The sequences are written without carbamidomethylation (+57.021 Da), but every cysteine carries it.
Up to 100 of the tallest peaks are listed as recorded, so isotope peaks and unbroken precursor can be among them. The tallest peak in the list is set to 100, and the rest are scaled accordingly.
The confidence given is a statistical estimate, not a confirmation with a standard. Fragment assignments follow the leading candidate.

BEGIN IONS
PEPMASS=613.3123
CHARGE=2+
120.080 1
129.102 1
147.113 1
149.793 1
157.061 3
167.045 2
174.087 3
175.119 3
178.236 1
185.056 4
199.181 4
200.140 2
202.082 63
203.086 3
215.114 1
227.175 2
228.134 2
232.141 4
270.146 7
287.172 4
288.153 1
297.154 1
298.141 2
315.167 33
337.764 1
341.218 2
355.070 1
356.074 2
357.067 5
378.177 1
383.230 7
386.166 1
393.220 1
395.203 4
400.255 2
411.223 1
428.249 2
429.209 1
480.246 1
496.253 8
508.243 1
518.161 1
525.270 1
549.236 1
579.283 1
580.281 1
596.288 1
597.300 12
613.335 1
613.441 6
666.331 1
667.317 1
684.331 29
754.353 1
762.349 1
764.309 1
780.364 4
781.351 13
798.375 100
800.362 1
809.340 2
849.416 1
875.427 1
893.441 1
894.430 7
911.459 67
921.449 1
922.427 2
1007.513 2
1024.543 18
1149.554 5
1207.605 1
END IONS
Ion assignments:
y7	798.375
y8	911.459
b2	202.082
b3	315.167
y6	684.331
y9	1024.543
y7-NH3	781.351
y5	597.300
y4	496.253
y8-NH3	894.430
b2-NH3	185.056
y2	232.141
a3	287.172
y3	395.203
int LL-CO	199.181
y7-H2O	780.364
a2	174.087
b2 isotope	203.086
y1	175.119
b3-NH3	298.141
b4	428.249
int LL	227.175
int NL	228.134
int NLL	341.218
int NL-CO	200.140
a4	400.255
y9-NH3	1007.513
y8-H2O	893.441
y3-NH3	378.177
b3-H2O	297.154
y2-NH3	215.114
b4-NH3	411.223
b5-NH3	525.270
y5-H2O	579.283
Call: SNLLNSTTYGR (confidence 0.99)
Calculated mass: 1224.6099 Da; Precursor error: +0.1 ppm; Share of listed intensity explained: 88%; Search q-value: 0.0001; Taxon: Trichoplusia ni; Neutral mass: 1224.610 Da; Stretches of unproven order: S1-N2

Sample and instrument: Organisms in this study: Spodoptera frugiperda and Trichoplusia ni. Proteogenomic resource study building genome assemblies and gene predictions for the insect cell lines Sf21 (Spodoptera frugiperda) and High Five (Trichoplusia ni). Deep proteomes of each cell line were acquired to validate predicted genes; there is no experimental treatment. Recorded for this sample: strain: High Five; material: cells; extract: tryptic peptides, high pH reversed-phase prefractionated; method: MaxQuant Andromeda peak list, HCD FTMS. Peptides were produced with trypsin as the protease. Note that fragments of known charge are reported as if singly charged.